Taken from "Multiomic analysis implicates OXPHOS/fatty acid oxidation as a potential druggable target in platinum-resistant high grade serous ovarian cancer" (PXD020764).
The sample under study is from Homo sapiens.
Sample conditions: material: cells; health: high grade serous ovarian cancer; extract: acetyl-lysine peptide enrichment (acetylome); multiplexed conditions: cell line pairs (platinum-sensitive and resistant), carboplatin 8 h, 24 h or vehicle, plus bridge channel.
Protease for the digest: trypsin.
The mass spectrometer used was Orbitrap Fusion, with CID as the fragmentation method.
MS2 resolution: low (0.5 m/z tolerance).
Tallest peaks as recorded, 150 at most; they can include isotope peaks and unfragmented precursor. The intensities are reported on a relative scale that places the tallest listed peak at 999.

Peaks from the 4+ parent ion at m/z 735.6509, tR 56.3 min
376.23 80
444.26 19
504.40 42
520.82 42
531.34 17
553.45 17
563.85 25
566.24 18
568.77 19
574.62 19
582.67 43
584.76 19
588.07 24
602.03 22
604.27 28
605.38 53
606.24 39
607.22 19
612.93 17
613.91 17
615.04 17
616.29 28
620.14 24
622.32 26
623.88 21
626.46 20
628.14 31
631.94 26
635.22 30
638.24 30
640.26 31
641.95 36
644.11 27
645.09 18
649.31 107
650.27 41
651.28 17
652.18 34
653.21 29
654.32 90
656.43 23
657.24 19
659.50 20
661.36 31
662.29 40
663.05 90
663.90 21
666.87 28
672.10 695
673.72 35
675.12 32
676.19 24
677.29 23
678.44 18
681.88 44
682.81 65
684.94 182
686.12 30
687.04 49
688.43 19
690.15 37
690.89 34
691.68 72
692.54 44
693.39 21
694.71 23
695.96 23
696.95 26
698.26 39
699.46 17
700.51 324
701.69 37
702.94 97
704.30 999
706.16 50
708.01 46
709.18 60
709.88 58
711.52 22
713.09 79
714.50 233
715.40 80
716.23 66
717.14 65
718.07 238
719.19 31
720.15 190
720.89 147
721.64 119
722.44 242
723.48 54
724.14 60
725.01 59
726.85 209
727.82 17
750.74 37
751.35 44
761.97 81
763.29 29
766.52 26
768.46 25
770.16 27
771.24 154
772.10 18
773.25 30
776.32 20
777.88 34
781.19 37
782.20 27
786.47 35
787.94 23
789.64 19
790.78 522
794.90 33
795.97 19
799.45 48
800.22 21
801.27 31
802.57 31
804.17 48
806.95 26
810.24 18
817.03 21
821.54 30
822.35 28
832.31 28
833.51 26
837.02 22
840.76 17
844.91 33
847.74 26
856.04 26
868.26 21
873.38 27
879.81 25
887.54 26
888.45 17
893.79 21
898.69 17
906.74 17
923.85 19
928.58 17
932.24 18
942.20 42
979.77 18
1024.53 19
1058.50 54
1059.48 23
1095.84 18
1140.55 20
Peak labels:
- y(1), 376.23
- y(2), 504.40
- y(3), 605.38
- y(11)++, 672.10
- y(12)++, 700.51
- b(5), 714.50
- b(11)++, 649.31
- b(13)++, 720.89
- b(14)++, 771.24
- b(14)-H2O++, 761.97
- b(12)++ or y(19)+++, 684.94
- b(5) M+1, 715.40
Suggested sequence: [+229.1629]-VLGQSSSK[+42.0106]PAAAATGPPPGNTSSTQK[+229.1629] - almost certain, 99%
Modified residues: a TMT 6/10/11-plex tag on the N-terminus, acetylation on K8 and a TMT 6/10/11-plex tag on K26
Error: -0.7 ppm
Intensity explained: 25%
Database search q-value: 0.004
Protein: Activity-dependent neuroprotector homeobox protein (ADNP, Q9H2P0)
Location: 420-445
Protein's organism: Homo sapiens
Order taken from the database: V1-S5, S6-A11, P16-S23